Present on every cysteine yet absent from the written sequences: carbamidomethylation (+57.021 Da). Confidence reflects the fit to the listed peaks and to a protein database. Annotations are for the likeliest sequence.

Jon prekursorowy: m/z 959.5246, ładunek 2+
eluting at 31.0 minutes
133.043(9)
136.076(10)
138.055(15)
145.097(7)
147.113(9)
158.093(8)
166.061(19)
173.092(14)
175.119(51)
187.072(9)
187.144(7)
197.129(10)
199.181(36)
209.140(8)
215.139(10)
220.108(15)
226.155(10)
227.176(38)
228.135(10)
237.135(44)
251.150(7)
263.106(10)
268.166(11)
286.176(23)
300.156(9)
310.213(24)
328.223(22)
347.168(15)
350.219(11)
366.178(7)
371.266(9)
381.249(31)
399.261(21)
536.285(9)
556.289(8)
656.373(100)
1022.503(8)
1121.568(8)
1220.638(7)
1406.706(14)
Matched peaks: 175.119 is y1+, 347.168 is y3+, 656.373 is y6+, 1022.503 is y9+, 1121.568 is y10+, 1220.638 is y11+, 1406.706 is y13+, 227.176 is b2+, 328.223 is b3+, 399.261 is b4+, 158.093 is y1-NH3+, 310.213 is b3-H2O+, 381.249 is b4-H2O+, 199.181 is a2+, 371.266 is a4+, 145.097 is internal TA-CO, 173.092 is internal TA, 187.072 is internal GE, 187.144 is internal IT-CO, 197.129 is internal PV, 215.139 is internal IT, 268.166 is internal ITA-H2O, 286.176 is internal ITA, 300.156 is internal IGE
Call: LITAIGEVVNHDPVIGDR
Reliability: confident
Modifications: none
Formula: C84H140N24O27
Calculated mass: 1917.0320 Da
Precursor error: +1.4 ppm

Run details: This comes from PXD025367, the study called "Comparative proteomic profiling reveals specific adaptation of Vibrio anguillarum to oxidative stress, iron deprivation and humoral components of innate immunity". Experimental condition: organism: Vibrio anguillarum. The protein sample was treated with trypsin for digestion. These are HCD spectra acquired on Q Exactive.